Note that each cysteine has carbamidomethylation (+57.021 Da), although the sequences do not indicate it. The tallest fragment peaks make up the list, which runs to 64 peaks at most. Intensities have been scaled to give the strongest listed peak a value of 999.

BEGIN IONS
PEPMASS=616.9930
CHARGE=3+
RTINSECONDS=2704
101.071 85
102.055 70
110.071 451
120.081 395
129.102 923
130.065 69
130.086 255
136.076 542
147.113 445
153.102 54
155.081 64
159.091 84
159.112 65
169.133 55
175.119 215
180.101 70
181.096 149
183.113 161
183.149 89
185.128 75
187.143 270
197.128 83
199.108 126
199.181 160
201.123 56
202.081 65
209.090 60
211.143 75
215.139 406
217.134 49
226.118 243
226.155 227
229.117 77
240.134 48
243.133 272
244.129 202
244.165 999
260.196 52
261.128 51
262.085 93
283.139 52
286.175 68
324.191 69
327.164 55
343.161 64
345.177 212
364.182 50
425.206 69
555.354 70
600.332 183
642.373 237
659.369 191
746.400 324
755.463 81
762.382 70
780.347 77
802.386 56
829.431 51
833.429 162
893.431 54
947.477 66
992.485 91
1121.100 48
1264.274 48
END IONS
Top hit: DKTIALIM(ox)NSSGSTGLPK, 99%
PTMs: oxidation on M8 | Calculated mass: 1847.9663 Da | Bonds covered: 10 of 17 | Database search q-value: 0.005 | Order not fixed by the main ion series: D1-K2, I4-L6, G12-L16
Interpreted peaks:
ion	m/z
y1-H2O	129.10
y1-NH3	130.09
y1	147.11
b2-H2O	226.12
y2-H2O	226.16
b2	244.13
y2	244.17
int. TIA	286.18
b3-H2O	327.16
b3	345.18
b6	642.37
y7	659.37
y8	746.40
b7	755.46
y9	833.43
y10	947.48

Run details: Digestion: trypsin. The instrument was Q Exactive, and the fragmentation method was HCD.